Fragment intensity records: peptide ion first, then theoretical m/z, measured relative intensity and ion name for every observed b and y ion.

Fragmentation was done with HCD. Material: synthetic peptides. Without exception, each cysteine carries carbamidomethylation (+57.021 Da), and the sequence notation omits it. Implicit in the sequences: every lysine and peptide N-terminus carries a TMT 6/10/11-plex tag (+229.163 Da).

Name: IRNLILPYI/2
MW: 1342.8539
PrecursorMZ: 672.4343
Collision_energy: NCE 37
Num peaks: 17
132.102 5 y1
295.165 44 y2
343.254 4 b1
363.745 46 b4^2
392.218 60 y3
420.287 75 b5^2
476.829 100 b6^2
499.355 6 b2
505.302 8 y4
525.355 79 b7^2
606.887 26 b8^2
613.398 5 b3
726.482 19 b4
839.566 58 b5
952.651 80 b6
1001.614 2 y8
1212.767 3 b8

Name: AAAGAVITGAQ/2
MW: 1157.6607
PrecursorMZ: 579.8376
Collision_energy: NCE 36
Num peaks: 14
147.076 56 y1
218.114 15 y2
275.135 4 y3
301.207 5 b1
372.244 6 b2
376.183 7 y4
443.282 8 b3
500.303 12 b4
571.340 67 b5
670.409 100 b6
783.493 26 b7
884.540 8 b8
941.562 7 b9
1012.599 4 b10

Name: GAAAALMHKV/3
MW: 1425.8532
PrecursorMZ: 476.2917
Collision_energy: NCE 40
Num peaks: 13
287.192 2 b1
306.705 18 y3^2
358.229 8 b2
372.225 2 y4^2
429.266 24 b3
475.344 58 y2
500.303 66 b4
571.340 100 b5
612.403 29 y3
684.424 42 b6
743.444 10 y4
815.465 11 b7
856.528 2 y5

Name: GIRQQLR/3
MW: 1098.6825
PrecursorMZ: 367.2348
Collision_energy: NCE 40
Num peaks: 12
175.119 100 y1
278.692 19 b3^2
287.192 67 b1
288.203 25 y2
342.721 13 b4^2
350.714 2 y5^2
400.276 26 b2
406.751 9 b5^2
407.256 7 y6^2
416.262 20 y3
544.320 26 y4
556.377 7 b3

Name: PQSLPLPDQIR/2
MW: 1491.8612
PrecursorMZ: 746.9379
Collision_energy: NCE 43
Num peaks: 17
175.119 59 y1
288.203 9 y2
327.223 3 b1
416.262 100 y3
455.282 42 b2
531.289 3 y4
542.314 77 b3
628.341 15 y5
655.398 59 b4
741.425 3 y6
752.450 11 b5
838.478 29 y7
865.534 18 b6
951.562 7 y8
1038.594 7 y9
1077.614 6 b8
1166.653 2 y10

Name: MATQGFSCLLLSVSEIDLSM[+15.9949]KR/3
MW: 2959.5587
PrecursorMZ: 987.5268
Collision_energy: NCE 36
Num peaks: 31
175.119 24 y1
266.692 6 y2^2
361.211 30 b1
432.248 42 b2
440.268 42 y5^2
533.295 33 b3
554.323 6 y7^2
661.354 55 b4
662.361 12 y9^2
711.895 6 y10^2
718.376 94 b5
766.444 9 y4
811.953 9 y12^2
865.444 73 b6
868.495 6 y13^2
879.528 18 y5
952.476 58 b7
994.555 12 y6
1048.568 9 y16^2
1107.639 9 y7
1112.507 97 b8
1225.591 100 b9
1236.682 9 y8
1323.714 24 y9
1338.675 64 b10
1393.731 12 b21^2
1422.782 12 y10
1451.759 24 b11
1509.814 18 y11
1538.791 15 b12
1622.898 9 y12